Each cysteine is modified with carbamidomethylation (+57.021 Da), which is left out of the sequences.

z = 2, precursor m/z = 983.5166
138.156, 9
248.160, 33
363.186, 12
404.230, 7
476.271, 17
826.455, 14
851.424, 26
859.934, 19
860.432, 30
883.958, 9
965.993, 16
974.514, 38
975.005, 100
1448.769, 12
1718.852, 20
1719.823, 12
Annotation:
| m/z | ion |
|---|---|
| 248.160 | y2+ |
| 363.186 | y3+ |
| 476.271 | y4+ |
| 826.455 | y13++ |
| 883.958 | y14++ |
| 860.432 | b7+ |
| 1718.852 | b14+ |
| 859.934 | b14++ |
| 851.424 | b14-NH3++ |
| 974.514 | precursor-H2O++ |
| 975.005 | precursor-NH3++ |
What it could be: {"QADKFNRPIICFIDTK": "90%"}
Mods: only the fixed ones; Theoretical neutral mass: 1965.0142 Da; Bond coverage: 6 of 15; From protein: Acetyl-coenzyme A carboxylase carboxyl transferase subunit alpha (accA, A0ABM5LZV7); Residues: 145-160; Organism: Bacillus atrophaeus; Measured neutral mass: 1965.019 Da

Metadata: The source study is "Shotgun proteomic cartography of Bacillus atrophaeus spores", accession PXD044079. The sample was obtained from Bacillus atrophaeus ATCC 9372. Sample conditions: strain: ATCC 9372; material: spores; extract: SDS-PAGE single band, trypsin digest. Protease used: trypsin. Instrument of acquisition: Q Exactive HF.